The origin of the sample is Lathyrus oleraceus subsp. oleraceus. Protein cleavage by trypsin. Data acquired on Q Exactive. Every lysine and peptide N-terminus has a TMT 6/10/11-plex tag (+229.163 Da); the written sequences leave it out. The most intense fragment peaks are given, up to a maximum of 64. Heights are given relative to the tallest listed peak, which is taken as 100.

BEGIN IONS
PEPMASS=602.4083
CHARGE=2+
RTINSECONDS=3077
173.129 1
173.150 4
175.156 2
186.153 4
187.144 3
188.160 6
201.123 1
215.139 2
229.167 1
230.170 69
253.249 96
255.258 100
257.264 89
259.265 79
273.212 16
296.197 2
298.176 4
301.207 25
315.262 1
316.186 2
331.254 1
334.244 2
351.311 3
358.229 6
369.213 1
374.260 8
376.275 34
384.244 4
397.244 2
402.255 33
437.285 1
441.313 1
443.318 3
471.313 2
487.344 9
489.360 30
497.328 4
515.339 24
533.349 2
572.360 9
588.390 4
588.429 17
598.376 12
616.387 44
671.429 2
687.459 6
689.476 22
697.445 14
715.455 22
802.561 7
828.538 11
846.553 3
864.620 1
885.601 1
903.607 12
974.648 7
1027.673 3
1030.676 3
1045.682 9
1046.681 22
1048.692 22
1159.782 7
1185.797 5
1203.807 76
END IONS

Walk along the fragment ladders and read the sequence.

Given a precursor m/z of 602.4083 and a charge of 2+, the neutral mass equals 1202.802 Da.

y ions: C-terminus first, starting mass water plus a proton (19.018):
y1 376.275: +357.257 = K(+229.16)
y2 489.360: +113.085 = L/I
y3 588.429: +99.069 = V
y4 689.476: +101.047 = T
y5 802.561: +113.085 = L/I
y6 903.607: +101.046 = T
From the end of the y ladder to the whole peptide (MH+): 300.20 = A with the terminal +229.16

With a proton (1.007) as the starting point, the b ladder from the N-terminus reads:
b1 301.207: +300.200 = A with the terminal +229.16
b2 402.255: +101.048 = T
b3 515.339: +113.084 = L/I
b4 616.387: +101.048 = T
b5 715.455: +99.068 = V
b6 828.538: +113.083 = L/I
Remainder from the last b ion to MH+ minus water: 357.26 = K(+229.16)

It matches ATLTVLK, which is 1202.800 Da by calculation. The steps do not tell L from I, so the letters chosen there are not shown by the ladders.

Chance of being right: 99%
Assigned peaks:
  1203.807 parent
  230.170 intact tag
  616.387 b4
  376.275 y1
  402.255 b2
  489.360 y2
  301.207 b1
  515.339 b3
  715.455 b5
  689.476 y4
  588.429 y3
  273.212 a1
  697.445 b5-18
  903.607 y6
  598.376 b4-18
  828.538 b6
  487.344 a3
  374.260 a2
  802.561 y5
  687.459 a5
  298.176 TLT-18 internal
  384.244 b2-18
  497.328 b3-18
  588.390 a4
  316.186 TLT internal
  885.601 y6-18